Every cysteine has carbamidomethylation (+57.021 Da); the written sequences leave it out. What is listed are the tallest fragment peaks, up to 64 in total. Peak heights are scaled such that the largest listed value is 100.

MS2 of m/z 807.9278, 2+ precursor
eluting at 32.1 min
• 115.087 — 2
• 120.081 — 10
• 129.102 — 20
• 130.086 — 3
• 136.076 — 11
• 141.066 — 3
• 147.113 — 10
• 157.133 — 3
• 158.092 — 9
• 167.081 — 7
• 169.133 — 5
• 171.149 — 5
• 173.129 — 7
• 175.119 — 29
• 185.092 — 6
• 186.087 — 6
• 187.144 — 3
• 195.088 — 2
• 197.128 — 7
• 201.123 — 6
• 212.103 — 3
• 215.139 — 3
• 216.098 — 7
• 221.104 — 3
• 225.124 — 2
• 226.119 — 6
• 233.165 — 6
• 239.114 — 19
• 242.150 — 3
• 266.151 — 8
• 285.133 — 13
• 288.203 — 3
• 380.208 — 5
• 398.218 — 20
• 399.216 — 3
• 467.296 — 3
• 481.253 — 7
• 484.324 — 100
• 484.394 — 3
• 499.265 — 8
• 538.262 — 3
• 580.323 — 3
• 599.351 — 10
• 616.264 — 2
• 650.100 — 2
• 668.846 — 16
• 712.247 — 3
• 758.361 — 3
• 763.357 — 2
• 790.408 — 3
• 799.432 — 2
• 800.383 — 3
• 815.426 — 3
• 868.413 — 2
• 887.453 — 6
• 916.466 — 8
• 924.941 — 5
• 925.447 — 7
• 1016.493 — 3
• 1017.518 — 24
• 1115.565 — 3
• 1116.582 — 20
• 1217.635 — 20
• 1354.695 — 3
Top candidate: IFHTVTTTDDPVIR, confident, 99%
Molecular formula: C72H115N19O23
Calculated monoisotopic mass: 1613.8413 Da
Error: -0.2 ppm
Intensity explained: 69%
Bonds covered: 10 of 13
Protein's organism: Homo sapiens
Measured neutral mass: 1613.841 Da
Interpreted peaks: 120.08 [imm(F)]; 158.09 [y1-NH3]; 169.13 [internal PV-CO]; 173.13 [internal TV-CO]; 175.12 [y1]; 197.13 [internal PV]; 201.12 [internal TV]; 221.10 [internal HT-H2O]; 233.17 [a2]; 239.11 [internal HT]; 285.13 [internal FH]; 288.20 [y2]; 380.21 [b3-H2O]; 398.22 [b3]; 467.30 [y4-NH3]; 481.25 [b4-H2O]; 484.32 [y4]; 499.27 [b4]; 580.32 [b5-H2O]; 599.35 [y5]; 668.85 [y12-H2O(2+)]; 815.43 [y7]; 916.47 [y8]; 1016.49 [b9]; 1017.52 [y9]; 1116.58 [y10]; 1217.64 [y11]; 1354.70 [y12]

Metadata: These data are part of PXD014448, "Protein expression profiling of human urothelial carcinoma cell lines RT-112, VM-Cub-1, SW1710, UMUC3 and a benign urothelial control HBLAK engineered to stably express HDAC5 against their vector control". Biological source: Homo sapiens. The study examines how stable lentiviral overexpression of HDAC5 changes the proteome of four urothelial carcinoma cell lines (RT112, VM-Cub-1, SW1710, UM-UC-3), each compared with its vector-only control. A benign immortalized urothelial cell line (HBLAK) with vector only was included as a non-cancerous reference. Recorded for this sample: strain: SW1710; material: cultured cells; genotype: HDAC5 overexpression (lentiviral); health: urothelial carcinoma; medium: DMEM GlutaMAX with 10% fetal calf serum. Proteins were cut into peptides with trypsin. Which instrument and fragmentation? Q Exactive and HCD.